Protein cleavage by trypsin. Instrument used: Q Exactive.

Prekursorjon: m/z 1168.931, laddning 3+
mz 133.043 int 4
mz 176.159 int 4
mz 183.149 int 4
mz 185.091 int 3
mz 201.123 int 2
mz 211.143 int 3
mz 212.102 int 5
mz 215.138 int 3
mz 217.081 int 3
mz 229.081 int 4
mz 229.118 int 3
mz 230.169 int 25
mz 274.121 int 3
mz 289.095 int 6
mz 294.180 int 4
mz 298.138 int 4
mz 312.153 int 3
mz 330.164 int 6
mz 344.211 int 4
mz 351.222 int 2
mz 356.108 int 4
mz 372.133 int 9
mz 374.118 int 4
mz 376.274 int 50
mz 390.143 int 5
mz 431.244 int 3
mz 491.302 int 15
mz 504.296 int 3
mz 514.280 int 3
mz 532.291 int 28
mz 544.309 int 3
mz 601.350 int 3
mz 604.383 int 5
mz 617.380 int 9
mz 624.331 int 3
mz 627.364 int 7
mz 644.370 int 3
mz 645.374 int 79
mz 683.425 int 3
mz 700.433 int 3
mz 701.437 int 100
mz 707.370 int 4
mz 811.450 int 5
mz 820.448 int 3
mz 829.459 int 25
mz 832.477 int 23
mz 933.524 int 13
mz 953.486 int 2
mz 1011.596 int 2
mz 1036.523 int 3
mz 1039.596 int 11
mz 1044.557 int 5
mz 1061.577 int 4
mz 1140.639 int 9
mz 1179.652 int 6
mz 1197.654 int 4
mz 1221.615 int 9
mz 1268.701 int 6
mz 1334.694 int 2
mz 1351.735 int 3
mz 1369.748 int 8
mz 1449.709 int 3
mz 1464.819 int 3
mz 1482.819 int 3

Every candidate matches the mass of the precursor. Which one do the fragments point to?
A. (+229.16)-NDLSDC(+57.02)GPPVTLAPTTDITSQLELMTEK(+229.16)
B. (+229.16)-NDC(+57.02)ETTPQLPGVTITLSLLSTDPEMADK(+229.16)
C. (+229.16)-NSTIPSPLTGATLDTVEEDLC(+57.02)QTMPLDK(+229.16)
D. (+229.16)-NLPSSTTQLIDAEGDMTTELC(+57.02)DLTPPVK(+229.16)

C

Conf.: 99%
Peak identities:
133.043 C(cam) immonium
183.149 internal-IP-CO
185.091 internal-PS
201.123 internal-TV
211.143 internal-IP
215.138 internal-TI
217.081 internal-DT
229.118 internal-LD
230.169 intact tag
274.121 internal-LC(+57.02)
289.095 internal-C(+57.02)Q
294.180 y3-NH3++
312.153 internal-TLD-H2O
330.164 internal-TLD
344.211 b1+
351.222 y4++
356.108 internal-EED-H2O
372.133 internal-C(+57.02)QT-H2O
374.118 internal-EED
376.274 y1+
390.143 internal-C(+57.02)QT
431.244 b2+
491.302 y2+
504.296 a3+
514.280 b3-H2O+
532.291 b3+
604.383 y3+
617.380 a4+
627.364 b4-H2O+
645.374 b4+
683.425 y4-H2O+
701.437 y4+
811.450 b6-H2O+
829.459 b6+
832.477 y5+
933.524 y6+
1011.596 a8+
1039.596 b8+
1044.557 y7-NH3+
1061.577 y7+
1140.639 b9+
1179.652 b10-H2O+
1197.654 b10+
1221.615 y8+
1268.701 b11+
1334.694 y9+
1351.735 b12-H2O+
1369.748 b12+
1449.709 y10+
1464.819 b13-H2O+
1482.819 b13+